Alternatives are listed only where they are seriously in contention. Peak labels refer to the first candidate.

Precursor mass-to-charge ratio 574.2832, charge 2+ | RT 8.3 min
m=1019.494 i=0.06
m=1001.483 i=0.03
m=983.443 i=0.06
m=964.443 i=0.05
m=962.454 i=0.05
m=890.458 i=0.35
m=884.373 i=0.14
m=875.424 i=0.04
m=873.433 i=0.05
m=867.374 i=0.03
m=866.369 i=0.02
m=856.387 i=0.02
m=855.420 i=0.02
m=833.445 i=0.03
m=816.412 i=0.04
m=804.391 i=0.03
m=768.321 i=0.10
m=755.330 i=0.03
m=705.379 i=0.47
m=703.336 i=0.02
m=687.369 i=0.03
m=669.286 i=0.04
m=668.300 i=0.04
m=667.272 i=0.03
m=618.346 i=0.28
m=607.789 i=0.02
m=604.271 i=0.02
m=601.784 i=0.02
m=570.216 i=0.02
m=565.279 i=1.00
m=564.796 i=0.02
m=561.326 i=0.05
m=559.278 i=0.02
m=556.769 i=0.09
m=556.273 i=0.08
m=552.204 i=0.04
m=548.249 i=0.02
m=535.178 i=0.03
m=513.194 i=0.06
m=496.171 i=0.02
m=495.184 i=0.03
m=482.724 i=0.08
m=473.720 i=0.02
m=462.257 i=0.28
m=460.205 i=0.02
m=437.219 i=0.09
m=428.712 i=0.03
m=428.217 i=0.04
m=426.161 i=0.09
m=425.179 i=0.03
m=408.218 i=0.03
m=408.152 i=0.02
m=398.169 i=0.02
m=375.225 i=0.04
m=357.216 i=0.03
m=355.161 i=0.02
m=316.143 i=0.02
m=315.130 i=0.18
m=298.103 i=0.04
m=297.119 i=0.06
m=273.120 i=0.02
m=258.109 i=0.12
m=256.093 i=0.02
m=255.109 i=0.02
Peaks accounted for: {"y3 +EVK": 375.225, "y4 +S": 462.257, "y5 +V": 561.326, "y6 +G": 618.346, "y7 +S": 705.379, "y8 +Q": 833.445, "y9 +G": 890.458, "y10 +E": 1019.494, "b2 +QE": 258.109, "b3 +G": 315.130, "y3-H2O": 357.216, "y7-H2O": 687.369, "y8-NH3": 816.412, "y8-H2O 2+": 408.218, "y9-NH3": 873.433, "y9-NH3 2+": 437.219, "y10-H2O": 1001.483, "b3-H2O": 297.119, "b3-NH3": 298.103, "b4-H2O": 425.179, "b4-NH3": 426.161, "b5-NH3": 513.194, "b6-NH3": 570.216, "b7-H2O": 668.300, "b7-NH3": 669.286, "b8-H2O": 755.330, "b9-H2O": 884.373, "b10-H2O": 983.443, "prec-H2O 2+": 565.279}
Sequences that fit:
1. QEGQSGVSEVK (firm, 99%)
Modifications: none
Monoisotopic mass: 1146.5517 Da
Mass error: +0.1 ppm
Bonds covered: 8 of 10
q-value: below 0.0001
Measured neutral mass: 1146.552 Da
Stretches of unproven order: E9-K11
Probable second peptide in the scan: NASATVNEDAR (2+), giving b3 273.120, y5 604.271, y6 703.336, y7 804.391, y8 875.424, y9 962.454

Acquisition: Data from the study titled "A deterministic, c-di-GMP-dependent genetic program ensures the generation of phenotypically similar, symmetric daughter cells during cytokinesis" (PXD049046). Material from Myxococcus xanthus was analysed. Sample conditions: material: cells; treatment: biotin 100 µM and cephalexin 35 µg/ml; time: 4 h; medium: 1% CTT liquid medium; extract: streptavidin enrichment of biotinylated proteins, on-bead tryptic digest. Protein digestion was performed with trypsin. Acquisition details: instrument Orbitrap Exploris 480, fragmentation HCD.